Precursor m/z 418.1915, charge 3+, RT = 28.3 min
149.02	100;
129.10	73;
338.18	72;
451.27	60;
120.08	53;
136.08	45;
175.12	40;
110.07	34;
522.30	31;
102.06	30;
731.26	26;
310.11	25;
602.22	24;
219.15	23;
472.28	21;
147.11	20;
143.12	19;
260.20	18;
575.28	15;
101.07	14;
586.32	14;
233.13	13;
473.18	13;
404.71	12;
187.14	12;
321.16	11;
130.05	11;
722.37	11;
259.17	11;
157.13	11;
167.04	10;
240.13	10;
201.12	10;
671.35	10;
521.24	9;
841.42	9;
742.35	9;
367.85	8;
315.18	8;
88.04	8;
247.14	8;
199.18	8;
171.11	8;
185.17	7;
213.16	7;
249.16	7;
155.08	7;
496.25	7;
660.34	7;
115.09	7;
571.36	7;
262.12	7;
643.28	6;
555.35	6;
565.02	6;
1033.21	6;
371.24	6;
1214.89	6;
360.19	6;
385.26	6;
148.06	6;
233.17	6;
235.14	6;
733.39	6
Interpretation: DGHYEEALYR (near certain)
Mods: none
Molecular formula: C55H77N15O19
Calculated mass: 1251.5520 Da
Precursor mass error: +0.5 ppm
Backbone bonds with an ion: 7 of 9
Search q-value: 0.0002
From protein: Protein ROT1 (ROT1, Q5ABP8)
Peak identities: 88.04 -> a1 | 102.06 -> imm(E) | 110.07 -> imm(H) | 136.08 -> imm(Y) | 175.12 -> y1 | 310.11 -> b3 | 321.16 -> y2-NH3 | 338.18 -> y2 | 451.27 -> y3 | 473.18 -> b4 | 522.30 -> y4 | 602.22 -> b5 | 731.26 -> b6

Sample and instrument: Organism of origin: Candida albicans. The proteins were cleaved with trypsin. Source instrument: Q Exactive.